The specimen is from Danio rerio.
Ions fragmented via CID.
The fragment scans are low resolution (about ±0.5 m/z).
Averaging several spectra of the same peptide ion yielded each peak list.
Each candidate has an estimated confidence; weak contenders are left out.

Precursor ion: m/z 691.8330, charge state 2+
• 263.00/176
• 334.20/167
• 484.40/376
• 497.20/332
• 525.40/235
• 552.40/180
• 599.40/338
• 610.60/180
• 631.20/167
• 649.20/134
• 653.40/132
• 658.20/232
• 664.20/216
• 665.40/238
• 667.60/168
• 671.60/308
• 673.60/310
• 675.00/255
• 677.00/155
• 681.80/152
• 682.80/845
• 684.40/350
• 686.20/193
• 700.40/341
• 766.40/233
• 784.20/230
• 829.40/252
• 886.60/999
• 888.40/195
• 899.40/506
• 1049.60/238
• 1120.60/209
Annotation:
y8	886.60
parent-H2O^2+	682.80
b8	899.40
y4	484.40
y6	700.40
y5	599.40
b4	497.20
y7	829.40
b6-H2O	665.40
y9	1049.60
y9^2+	525.40
b7-H2O	766.40
b7	784.20
y10	1120.60
b2	263.00
b3	334.20
Hits:
1) DFAYGETDPLVR | 0.99
Modifications: none | Molecular formula: C62H91N15O21 | Calculated monoisotopic mass: 1381.6514 Da | Share of listed intensity explained: 63%